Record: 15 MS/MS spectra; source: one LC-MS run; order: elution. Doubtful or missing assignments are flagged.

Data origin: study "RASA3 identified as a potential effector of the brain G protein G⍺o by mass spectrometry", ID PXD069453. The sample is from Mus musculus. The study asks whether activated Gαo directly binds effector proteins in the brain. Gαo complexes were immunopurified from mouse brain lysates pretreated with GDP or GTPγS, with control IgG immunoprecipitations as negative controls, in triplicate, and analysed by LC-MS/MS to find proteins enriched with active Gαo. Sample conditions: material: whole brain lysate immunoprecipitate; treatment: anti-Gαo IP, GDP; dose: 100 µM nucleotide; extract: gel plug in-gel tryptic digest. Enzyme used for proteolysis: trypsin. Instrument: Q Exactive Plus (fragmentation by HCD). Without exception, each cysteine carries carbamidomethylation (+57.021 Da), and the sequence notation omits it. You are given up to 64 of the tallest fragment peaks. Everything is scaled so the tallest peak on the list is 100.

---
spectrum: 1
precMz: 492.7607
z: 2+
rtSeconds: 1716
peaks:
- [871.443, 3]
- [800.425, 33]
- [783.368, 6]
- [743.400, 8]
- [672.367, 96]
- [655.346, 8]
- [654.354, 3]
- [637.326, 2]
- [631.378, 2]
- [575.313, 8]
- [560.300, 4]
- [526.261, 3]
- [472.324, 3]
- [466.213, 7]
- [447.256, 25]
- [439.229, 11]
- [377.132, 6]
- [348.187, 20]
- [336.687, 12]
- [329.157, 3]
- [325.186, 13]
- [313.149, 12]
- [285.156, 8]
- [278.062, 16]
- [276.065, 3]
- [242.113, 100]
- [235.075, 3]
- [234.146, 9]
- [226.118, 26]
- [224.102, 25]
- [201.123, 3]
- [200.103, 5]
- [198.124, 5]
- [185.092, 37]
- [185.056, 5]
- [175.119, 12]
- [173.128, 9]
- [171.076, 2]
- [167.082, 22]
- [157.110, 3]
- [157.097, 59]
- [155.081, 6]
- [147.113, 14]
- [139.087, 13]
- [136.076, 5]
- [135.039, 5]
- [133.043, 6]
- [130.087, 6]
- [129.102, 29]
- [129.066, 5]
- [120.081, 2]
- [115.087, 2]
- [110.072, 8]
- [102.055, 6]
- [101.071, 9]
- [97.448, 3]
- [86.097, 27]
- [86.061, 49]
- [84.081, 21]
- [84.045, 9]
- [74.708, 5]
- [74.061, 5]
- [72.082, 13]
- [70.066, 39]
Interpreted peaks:
imm(P)	70.066
imm(V)	72.082
imm(Q-NH3)	84.045
imm(K-NH3)	84.081
a1	86.061
imm(Q)	101.071
internal AG	129.066
y1-H2O	129.102
y1-NH3	130.087
y1	147.113
a2	157.097
b2-H2O	167.082
b2	185.092
internal PQ-CO	198.124
internal AGA	200.103
b3-H2O	224.102
internal PQ	226.118
y2	234.146
b3	242.113
a4	285.156
b4	313.149
internal PQV	325.186
y6^2	336.687
y3	348.187
internal PQVN	439.229
y4	447.256
internal PQVNS	526.261
y5	575.313
b7	637.326
y6-H2O	654.354
y6-NH3	655.346
y6	672.367
y7	743.400
y8	800.425
Rank 1: [+42.0106]-AAGAPQVNSK 0.85

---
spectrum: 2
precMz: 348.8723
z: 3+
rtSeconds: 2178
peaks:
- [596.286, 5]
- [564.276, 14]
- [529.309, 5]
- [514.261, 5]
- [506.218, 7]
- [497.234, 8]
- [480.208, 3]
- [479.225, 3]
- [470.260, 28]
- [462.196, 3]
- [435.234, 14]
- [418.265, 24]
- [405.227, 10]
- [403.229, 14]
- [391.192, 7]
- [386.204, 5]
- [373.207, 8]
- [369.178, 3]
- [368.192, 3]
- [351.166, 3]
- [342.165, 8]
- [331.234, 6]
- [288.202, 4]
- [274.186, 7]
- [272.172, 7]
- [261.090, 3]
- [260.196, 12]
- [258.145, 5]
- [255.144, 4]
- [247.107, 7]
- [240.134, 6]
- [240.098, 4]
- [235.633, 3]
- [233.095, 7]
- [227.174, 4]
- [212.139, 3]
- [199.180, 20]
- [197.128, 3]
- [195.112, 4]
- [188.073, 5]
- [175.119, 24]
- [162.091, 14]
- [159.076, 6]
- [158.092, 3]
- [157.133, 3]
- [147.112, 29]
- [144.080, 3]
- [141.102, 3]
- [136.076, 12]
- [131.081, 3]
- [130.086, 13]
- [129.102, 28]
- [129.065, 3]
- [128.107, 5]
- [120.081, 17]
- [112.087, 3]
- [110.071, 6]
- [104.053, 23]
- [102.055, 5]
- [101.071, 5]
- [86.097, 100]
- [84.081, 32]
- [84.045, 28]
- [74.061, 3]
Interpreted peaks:
y1^2	74.061
imm(Q-NH3)	84.045
imm(K-NH3)	84.081
imm(L/I)	86.097
imm(Q)	101.071
y1-H2O	129.102
y1-NH3	130.086
y1	147.112
b2-H2O	240.134
b2	258.145
y2	260.196
y3	331.234
b3-H2O	368.192
b3-NH3	369.178
b3	386.204
y4	418.265
b4-NH3	497.234
b4	514.261
Rank 1: KQ[+0.9840]QQLSALK 0.95 or KQQ[+0.9840]QLSALK 0.05

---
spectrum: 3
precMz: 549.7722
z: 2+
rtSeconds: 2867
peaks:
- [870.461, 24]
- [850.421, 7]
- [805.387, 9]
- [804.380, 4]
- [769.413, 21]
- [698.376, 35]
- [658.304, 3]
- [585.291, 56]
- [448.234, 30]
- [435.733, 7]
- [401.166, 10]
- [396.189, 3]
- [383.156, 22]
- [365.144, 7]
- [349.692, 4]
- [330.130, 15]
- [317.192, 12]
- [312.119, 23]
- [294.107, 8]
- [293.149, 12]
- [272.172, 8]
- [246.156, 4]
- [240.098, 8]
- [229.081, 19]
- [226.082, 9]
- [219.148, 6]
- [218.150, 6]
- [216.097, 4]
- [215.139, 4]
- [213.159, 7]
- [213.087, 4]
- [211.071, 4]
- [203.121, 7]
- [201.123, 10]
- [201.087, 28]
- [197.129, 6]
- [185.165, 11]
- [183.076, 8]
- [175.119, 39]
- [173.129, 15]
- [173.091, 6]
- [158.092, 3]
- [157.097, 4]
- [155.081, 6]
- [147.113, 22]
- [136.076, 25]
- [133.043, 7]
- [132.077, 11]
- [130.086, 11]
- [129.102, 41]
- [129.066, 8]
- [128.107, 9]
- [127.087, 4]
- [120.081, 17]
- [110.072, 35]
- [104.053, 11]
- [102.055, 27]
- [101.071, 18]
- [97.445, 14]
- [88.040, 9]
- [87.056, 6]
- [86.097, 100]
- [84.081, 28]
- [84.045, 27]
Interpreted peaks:
imm(E-H2O)	84.045
imm(L/I)	86.097
imm(E)	102.055
imm(M)	104.053
imm(H)	110.072
internal TA-H2O	155.081
y1-NH3	158.092
internal TA	173.091
y1	175.119
a2	201.087
b2-H2O	211.071
b2	229.081
y2	246.156
y5^2	293.149
b3-H2O	312.119
y3	317.192
b3	330.130
y6^2	349.692
b4-H2O	383.156
b4	401.166
y8^2	435.733
y4	448.234
y5	585.291
y6	698.376
y7	769.413
y8	870.461
Rank 1: [+42.0106]-GETALHMAAR 0.85

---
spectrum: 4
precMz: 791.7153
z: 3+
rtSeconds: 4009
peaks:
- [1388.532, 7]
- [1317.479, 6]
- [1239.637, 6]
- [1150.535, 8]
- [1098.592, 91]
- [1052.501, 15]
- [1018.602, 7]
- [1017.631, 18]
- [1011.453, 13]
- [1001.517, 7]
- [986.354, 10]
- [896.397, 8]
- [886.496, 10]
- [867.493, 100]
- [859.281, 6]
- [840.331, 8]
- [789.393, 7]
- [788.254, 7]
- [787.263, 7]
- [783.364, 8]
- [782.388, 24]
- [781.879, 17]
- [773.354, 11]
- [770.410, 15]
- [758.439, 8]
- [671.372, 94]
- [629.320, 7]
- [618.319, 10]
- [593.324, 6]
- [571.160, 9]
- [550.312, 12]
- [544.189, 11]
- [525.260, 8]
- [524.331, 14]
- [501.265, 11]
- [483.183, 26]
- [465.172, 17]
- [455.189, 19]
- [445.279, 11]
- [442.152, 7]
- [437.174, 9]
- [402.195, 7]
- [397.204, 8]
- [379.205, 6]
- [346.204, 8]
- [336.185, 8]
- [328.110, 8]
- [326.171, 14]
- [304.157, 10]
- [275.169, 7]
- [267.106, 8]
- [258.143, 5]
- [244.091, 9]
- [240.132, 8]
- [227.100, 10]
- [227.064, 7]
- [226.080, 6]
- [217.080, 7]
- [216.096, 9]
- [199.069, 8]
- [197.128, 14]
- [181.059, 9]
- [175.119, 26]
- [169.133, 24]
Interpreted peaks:
a2	216.096
b2-H2O	226.080
b2-NH3	227.064
b2	244.091
y2-NH3	258.143
y2	275.169
internal VPE	326.171
b3-NH3	328.110
y6^2	336.185
y3	346.204
internal PEVA	397.204
internal KSDA	402.195
b4-H2O	442.152
y4	445.279
internal PEVAQ	525.260
b5-NH3	544.189
internal PVPEVA	593.324
y6	671.372
b7-H2O	787.263
b7-NH3	788.254
b8-NH3	859.281
y8	867.493
b9-H2O	986.354
y12	1239.637
b12-NH3	1317.479
b13-NH3	1388.532
Rank 1: QDTDTEDAQKSDAVPVPEVAQK at M+2 0.90

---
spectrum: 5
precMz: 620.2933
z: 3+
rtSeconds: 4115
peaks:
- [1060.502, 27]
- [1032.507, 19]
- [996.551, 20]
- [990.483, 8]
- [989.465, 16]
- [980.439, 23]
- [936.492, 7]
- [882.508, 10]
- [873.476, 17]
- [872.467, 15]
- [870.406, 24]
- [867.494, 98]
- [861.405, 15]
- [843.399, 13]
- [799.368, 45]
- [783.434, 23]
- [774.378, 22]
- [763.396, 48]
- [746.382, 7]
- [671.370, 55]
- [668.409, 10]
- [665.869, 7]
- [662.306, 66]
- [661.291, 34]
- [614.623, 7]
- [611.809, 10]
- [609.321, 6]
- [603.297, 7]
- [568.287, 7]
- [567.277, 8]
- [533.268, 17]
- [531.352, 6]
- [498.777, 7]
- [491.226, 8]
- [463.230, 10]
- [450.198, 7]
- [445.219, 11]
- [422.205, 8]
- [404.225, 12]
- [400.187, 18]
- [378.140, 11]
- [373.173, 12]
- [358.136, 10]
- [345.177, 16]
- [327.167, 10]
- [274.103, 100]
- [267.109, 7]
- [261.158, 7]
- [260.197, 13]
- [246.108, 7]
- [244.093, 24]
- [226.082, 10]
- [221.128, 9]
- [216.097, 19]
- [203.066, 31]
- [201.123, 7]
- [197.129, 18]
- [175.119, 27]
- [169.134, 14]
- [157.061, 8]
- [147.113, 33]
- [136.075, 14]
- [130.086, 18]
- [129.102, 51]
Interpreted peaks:
y1	175.119
y6^2	400.187
y3	404.225
b7-H2O^2	422.205
b3	445.219
y8-NH3^2	491.226
y4	533.268
precursor-NH3^3	614.623
b5	661.291
y5	662.306
a6	746.382
b6	774.378
y6	799.368
b7-H2O	843.399
b7	861.405
y7	870.406
b8	989.465
a9	1032.507
b9	1060.502
Rank 1: [+26.0157]-RFDSELSQAHEETQR 0.55

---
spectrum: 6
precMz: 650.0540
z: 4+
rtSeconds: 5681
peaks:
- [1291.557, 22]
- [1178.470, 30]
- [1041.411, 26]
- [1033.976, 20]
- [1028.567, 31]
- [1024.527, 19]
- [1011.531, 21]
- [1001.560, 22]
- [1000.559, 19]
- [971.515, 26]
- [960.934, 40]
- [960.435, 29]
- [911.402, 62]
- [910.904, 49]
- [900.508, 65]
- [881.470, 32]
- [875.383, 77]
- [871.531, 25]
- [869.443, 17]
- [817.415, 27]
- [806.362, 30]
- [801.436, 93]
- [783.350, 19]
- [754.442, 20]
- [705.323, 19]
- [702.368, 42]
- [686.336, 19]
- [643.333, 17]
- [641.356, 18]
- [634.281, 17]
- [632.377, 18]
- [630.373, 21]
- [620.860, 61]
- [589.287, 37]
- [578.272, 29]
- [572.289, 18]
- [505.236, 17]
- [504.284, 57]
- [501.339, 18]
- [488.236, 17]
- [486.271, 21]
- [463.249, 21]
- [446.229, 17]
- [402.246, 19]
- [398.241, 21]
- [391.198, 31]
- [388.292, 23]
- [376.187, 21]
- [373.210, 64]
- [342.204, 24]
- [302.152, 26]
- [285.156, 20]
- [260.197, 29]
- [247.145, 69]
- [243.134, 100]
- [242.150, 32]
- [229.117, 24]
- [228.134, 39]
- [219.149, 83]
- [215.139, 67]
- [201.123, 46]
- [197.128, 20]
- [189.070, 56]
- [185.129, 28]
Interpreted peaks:
b2	189.070
b3	302.152
y4-NH3	446.229
y4	463.249
y5	578.272
y13^2	783.350
y15^2	875.383
y16^2	910.904
y16^2 isotope	911.402
y17^2	960.435
y17^2 isotope	960.934
y18^2	1033.976
y9	1041.411
y10	1178.470
y11	1291.557
Rank 1: GMLEVFVAPSHHLHCSTDDQSTK at M+1 0.99

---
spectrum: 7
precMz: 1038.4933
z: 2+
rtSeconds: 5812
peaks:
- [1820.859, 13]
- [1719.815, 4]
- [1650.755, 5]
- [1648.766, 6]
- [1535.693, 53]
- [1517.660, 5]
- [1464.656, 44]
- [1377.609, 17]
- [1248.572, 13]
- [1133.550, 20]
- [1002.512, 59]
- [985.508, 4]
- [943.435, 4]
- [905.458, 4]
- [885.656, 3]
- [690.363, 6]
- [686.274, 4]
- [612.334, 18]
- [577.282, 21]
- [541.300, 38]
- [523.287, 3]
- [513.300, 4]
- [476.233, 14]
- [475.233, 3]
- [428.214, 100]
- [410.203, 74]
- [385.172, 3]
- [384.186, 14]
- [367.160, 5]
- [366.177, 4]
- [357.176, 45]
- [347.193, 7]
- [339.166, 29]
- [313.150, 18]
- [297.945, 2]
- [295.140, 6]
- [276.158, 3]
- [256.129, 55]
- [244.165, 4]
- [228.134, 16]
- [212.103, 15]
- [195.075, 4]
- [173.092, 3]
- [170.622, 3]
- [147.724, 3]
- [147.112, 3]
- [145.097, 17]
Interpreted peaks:
internal TA-CO	145.097
y1	147.112
internal TA	173.092
internal PN	212.103
a2	228.134
b2	256.129
y2	276.158
internal PNT-H2O	295.140
internal PNT	313.150
b3-H2O	339.166
y3	347.193
b3	357.176
b4-H2O	410.203
b4	428.214
y4	476.233
a5	513.300
b5-H2O	523.287
b5	541.300
y5	577.282
b6	612.334
y6	690.363
y8	905.458
b9	943.435
y9	1002.512
y10	1133.550
y11	1248.572
y12	1377.609
y13	1464.656
y14-H2O	1517.660
y14	1535.693
y15	1648.766
y16	1719.815
y17	1820.859
Rank 1: [+26.0157]-TQTAIASEDMPNTLTEAEK 0.80

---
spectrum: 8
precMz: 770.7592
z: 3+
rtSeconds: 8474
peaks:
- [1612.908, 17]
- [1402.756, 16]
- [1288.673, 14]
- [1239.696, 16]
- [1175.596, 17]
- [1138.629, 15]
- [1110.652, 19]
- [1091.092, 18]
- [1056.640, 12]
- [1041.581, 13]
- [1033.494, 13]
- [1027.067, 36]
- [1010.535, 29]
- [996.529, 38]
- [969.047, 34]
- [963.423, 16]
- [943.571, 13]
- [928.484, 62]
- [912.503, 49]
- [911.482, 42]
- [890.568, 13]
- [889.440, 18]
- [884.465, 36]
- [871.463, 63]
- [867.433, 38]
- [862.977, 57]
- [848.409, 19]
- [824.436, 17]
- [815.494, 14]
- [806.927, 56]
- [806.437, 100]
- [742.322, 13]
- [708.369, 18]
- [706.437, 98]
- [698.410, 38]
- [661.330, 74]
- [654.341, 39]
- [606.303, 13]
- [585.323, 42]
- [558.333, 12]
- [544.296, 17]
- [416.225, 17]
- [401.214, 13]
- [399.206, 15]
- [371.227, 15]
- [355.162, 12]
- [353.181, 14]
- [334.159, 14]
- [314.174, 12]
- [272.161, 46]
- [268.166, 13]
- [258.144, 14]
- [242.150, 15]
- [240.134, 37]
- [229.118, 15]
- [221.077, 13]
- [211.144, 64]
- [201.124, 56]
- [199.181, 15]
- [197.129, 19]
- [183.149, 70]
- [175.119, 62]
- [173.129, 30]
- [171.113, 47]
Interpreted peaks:
y1	175.119
b2-H2O	240.134
b2	258.144
b3-H2O	355.162
y4-NH3	399.206
y4	416.225
b5	585.323
b6	698.410
y14^2	806.437
y15^2	862.977
y8-NH3	867.433
y8	884.465
y16^2	912.503
y17^2	969.047
y19^2	1091.092
Rank 1: KEDLVLPEFLQLPSQRPGSR at M+1 0.90

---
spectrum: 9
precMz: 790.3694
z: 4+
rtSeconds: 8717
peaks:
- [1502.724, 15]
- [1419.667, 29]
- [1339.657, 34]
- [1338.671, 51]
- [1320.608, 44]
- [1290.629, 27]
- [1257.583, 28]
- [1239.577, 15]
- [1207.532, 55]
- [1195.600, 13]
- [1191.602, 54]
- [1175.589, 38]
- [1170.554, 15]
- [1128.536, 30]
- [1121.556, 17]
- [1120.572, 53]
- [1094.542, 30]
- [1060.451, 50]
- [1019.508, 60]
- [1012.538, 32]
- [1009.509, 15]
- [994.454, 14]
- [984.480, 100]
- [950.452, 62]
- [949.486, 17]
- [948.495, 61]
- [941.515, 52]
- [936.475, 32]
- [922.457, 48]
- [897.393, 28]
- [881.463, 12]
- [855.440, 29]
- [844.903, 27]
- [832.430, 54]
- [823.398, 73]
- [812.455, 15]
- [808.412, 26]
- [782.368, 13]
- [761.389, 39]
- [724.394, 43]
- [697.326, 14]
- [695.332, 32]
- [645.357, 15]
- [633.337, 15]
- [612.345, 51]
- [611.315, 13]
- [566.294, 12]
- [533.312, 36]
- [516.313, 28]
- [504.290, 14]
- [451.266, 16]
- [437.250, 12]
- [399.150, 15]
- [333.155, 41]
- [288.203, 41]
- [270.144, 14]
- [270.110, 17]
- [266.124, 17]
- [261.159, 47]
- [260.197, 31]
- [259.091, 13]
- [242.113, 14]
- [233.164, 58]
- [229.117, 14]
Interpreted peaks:
y2	260.197
internal PDG	270.110
b3-H2O	270.144
internal PDGE	399.150
internal SVHL	437.250
y4	533.312
b6	611.315
b7	724.394
b8	855.440
y8	948.495
y17^2	950.452
b9	984.480
y9	1019.508
y10	1120.572
b10	1170.554
y11	1191.602
b11-H2O	1239.577
b11	1257.583
y12	1338.671
Rank 1: TSVSVHLMEWSPDGEYFATAGKDDCLLK at M+2 0.90

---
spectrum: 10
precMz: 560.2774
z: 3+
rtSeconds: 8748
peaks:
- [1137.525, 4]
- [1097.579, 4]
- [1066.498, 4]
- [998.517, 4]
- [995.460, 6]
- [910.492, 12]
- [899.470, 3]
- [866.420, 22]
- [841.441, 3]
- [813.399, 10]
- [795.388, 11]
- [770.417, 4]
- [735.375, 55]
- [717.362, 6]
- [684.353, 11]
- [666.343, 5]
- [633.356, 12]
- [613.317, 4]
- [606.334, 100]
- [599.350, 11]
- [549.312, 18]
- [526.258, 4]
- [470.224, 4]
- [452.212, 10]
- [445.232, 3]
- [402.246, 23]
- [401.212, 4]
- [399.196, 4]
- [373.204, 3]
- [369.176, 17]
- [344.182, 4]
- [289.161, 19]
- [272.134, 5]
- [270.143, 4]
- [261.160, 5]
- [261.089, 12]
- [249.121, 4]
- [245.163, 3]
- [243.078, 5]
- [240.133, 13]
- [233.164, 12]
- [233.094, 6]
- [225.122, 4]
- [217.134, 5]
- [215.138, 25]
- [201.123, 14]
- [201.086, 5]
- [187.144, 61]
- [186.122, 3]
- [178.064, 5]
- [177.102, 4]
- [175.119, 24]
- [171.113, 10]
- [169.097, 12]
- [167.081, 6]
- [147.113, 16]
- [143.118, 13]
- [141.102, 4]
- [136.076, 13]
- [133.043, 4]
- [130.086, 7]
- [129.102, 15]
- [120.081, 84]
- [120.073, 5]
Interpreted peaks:
imm(F)	120.081
internal PA-CO	141.102
internal PA	169.097
y1	175.119
a2	187.144
internal AQ[+0.9840]	201.086
b2	215.138
internal Q[+0.9840]M-CO	233.094
internal FL-CO	233.164
internal PAA	240.133
internal Q[+0.9840]M	261.089
internal FL	261.160
internal TPA	270.143
y2-NH3	272.134
y2	289.161
b3	344.182
internal PAAQ[+0.9840]	369.176
y3	402.246
b4	445.232
y4	549.312
y5	606.334
b6	613.317
b7-H2O	666.343
b7	684.353
y6-H2O	717.362
y6	735.375
b8-H2O	795.388
b8	813.399
y7	866.420
y8	995.460
y9	1066.498
y10	1137.525
Rank 1: TLETPAAQ[+0.9840]MEGFLNR 0.99

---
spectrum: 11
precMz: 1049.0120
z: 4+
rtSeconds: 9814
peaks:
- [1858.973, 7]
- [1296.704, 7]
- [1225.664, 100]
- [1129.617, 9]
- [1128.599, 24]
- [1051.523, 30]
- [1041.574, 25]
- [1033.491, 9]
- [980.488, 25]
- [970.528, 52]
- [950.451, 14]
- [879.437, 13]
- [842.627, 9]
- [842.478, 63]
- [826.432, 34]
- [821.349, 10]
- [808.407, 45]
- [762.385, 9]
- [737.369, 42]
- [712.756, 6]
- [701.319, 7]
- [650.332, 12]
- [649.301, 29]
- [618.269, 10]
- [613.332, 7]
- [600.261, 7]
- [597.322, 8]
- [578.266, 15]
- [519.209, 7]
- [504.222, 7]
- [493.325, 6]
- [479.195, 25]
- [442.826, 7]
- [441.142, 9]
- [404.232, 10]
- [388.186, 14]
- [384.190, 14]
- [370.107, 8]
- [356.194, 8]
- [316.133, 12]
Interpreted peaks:
internal PSAGA	384.190
y3	404.232
b5	519.209
internal PLKEE	597.322
b6-H2O	600.261
y12^2	613.332
b6	618.269
y23^3	808.407
y7	842.478
y9	970.528
b10-NH3	1033.491
y10	1041.574
y11	1128.599
y12	1225.664
y13	1296.704
Rank 1: NTTSDVYGVLCELTQSGEWPLKEESAAPSAGAPVEIWAK at M+2 0.85

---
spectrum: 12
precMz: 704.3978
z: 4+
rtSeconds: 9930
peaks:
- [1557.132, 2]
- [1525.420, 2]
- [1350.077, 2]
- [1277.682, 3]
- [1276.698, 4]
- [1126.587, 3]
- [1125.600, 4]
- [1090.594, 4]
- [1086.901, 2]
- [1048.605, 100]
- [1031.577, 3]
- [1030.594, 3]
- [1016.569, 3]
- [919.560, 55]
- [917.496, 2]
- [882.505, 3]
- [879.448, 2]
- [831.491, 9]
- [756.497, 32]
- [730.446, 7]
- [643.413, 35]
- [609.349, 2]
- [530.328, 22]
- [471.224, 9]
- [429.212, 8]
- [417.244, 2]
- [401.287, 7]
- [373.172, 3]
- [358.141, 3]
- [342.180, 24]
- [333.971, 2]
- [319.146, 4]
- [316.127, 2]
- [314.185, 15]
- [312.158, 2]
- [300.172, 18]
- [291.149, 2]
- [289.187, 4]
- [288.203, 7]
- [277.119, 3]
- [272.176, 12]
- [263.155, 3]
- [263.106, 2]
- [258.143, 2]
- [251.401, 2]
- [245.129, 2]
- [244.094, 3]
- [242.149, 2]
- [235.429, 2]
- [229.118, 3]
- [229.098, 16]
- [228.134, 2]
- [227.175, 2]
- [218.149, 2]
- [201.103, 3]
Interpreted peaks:
y2	218.149
y3	289.187
y4	417.244
y5	530.328
y12^2	609.349
y6	643.413
y7	730.446
y8	831.491
b8	882.505
b11	1125.600
Rank 1: VKAEVQNLGGELIVSGLDSATSLIQAAK at M+3 0.90

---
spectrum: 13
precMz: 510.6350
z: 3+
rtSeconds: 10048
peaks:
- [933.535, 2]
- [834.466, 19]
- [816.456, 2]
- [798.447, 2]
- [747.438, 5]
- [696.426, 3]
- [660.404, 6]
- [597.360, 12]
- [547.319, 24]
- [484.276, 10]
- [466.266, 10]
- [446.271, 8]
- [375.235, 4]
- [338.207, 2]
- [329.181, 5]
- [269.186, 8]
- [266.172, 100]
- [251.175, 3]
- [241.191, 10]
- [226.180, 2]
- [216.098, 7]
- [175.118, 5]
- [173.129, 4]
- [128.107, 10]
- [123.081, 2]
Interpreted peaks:
a1	128.107
y1	175.118
internal SQ	216.098
a2	241.191
b2-H2O	251.175
b2	269.186
internal ISQ	329.181
b3-H2O	338.207
y3	375.235
y4	446.271
b4-H2O	466.266
b4	484.276
y5	547.319
b5	597.360
y6	660.404
b6	696.426
y7	747.438
y8-H2O	816.456
y8	834.466
y9	933.535
Rank 1: [+42.0106]-LISQIVSSITASLR 0.85

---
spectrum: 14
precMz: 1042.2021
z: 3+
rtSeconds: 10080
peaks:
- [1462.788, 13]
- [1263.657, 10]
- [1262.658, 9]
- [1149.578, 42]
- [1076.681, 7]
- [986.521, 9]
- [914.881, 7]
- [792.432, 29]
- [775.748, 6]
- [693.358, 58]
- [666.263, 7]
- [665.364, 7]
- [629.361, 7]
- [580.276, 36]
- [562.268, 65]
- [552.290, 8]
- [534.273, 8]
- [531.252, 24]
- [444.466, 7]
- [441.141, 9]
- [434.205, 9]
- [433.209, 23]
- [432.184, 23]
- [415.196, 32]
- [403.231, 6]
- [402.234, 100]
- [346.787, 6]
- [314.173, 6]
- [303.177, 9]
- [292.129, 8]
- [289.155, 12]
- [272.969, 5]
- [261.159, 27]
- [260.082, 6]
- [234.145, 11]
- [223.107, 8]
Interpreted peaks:
y2	234.145
a2	261.159
b2	289.155
internal GSF	292.129
y4	402.234
b4-H2O	415.196
b4	433.209
internal GYNV	434.205
internal PGYNV	531.252
b5-H2O	562.268
b5	580.276
y6	629.361
a6	665.364
b6	693.358
b7	792.432
y9	986.521
y10	1149.578
y11	1262.658
y11 isotope	1263.657
y13	1462.788
Rank 1: [+26.0157]-VYGSFLVNPEPGYNVSLLYDLENLPASK 0.40

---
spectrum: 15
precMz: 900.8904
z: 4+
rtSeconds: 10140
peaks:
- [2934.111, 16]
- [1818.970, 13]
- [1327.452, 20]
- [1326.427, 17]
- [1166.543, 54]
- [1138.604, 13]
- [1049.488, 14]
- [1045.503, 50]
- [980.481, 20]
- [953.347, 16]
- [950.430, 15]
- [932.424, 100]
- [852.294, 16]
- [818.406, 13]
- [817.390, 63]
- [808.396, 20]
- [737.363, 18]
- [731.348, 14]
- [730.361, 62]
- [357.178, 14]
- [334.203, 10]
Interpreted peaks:
y6-NH3^2	357.178
y6	730.361
y7	817.390
b6	852.294
y8	932.424
y17-NH3^2	950.430
b7	953.347
y9	1045.503
Rank 1: EHFCDYTEDELNEILNGMDEVLDSPEDLEK at M+2 0.45 or EHFCDYTEDELNEILN[+0.9840]GMDEVLDSPEDLEK at M+1 0.10